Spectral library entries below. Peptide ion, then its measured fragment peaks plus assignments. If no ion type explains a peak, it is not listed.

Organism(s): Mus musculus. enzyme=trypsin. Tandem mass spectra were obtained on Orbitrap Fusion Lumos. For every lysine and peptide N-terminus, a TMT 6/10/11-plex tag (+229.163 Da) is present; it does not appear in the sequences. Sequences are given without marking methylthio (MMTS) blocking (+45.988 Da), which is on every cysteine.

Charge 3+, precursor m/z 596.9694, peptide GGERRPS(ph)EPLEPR
175.119 = 85 = y1+
230.170 = 27 = intact tag
254.161 = 30 = y2-H2O+
255.145 = 81 = y2-NH3+
272.171 = 708 = y2+
393.232 = 59 = b5++
445.260 = 19 = a3+
473.255 = 52 = b3+
476.269 = 63 = b7-H3PO4++
531.786 = 19 = y9-H3PO4++
540.790 = 98 = b8-H3PO4++
564.310 = 1000 = precursor-H3PO4+++
589.778 = 32 = b8++
590.966 = 20 = precursor-H2O+++
591.294 = 76 = precursor-NH3+++
609.838 = 30 = y10-H3PO4++
611.350 = 104 = y5+
645.858 = 34 = b10-H3PO4++
694.846 = 20 = b10++
710.379 = 423 = b11-H3PO4++
740.391 = 23 = y6+
750.855 = 26 = b11-NH3++
759.368 = 140 = b11++
906.465 = 64 = y8-H3PO4+
Confidence: 0.99

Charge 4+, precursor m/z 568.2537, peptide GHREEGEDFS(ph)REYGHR
110.071 = 39 = imm H
112.087 = 12 = imm R-NH3
120.081 = 13 = imm F
136.076 = 13 = imm Y
175.119 = 98 = y1+
230.170 = 53 = intact tag
282.166 = 12 = b3-NH3++
369.199 = 19 = y3+
419.722 = 18 = b5++
512.754 = 18 = b7++
517.251 = 199 = y8-H3PO4++
532.262 = 27 = y4+
543.759 = 545 = precursor-H3PO4++++
544.009 = 1000 = precursor-H3PO4++++ 13C
570.267 = 254 = b8++
574.764 = 14 = y9-H3PO4++
661.304 = 39 = y5+
667.797 = 26 = y11-H3PO4++
732.317 = 14 = y12-H3PO4++
796.839 = 15 = b11-NH3++
Confidence: 0.99